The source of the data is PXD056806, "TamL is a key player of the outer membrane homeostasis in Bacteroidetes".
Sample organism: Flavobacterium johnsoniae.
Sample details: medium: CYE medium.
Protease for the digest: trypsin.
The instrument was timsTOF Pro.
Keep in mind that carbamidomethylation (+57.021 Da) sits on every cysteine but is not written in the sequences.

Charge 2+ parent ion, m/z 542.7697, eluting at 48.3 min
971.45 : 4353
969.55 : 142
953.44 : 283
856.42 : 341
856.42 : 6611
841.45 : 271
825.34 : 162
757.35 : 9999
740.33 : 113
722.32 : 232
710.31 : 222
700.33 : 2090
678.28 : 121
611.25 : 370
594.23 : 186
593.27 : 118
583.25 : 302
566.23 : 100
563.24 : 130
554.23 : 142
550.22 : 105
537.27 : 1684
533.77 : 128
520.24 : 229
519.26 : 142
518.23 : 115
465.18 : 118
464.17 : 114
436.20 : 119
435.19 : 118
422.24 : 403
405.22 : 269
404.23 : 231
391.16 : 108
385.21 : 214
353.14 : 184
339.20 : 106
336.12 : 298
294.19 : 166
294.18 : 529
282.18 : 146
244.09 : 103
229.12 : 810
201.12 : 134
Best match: LDVGYDQFK (0.99)
Modified residues: none
Formula: C50H73N11O16
Calculated mass: 1083.5237 Da
Error: +1.1 ppm
Share of listed intensity explained: 88%
Backbone bonds with an ion: 7 of 8
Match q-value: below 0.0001
Order taken from the database: F8-K9
Matched peaks: {"y6": 757.35, "y7": 856.42, "y8": 971.45, "y5": 700.33, "y4": 537.27, "b2": 229.12, "y2": 294.18, "y3": 422.24, "internal GYD": 336.12, "y8-H2O": 953.44, "y3-NH3": 405.22, "y3-H2O": 404.23, "y4-NH3": 520.24, "b4": 385.21, "y4-H2O": 519.26, "a2": 201.12, "precursor-H2O^2": 533.77, "internal DVGY": 435.19, "internal GYDQ": 464.17, "y6-NH3": 740.33, "internal DQF": 391.16, "internal DQ": 244.09}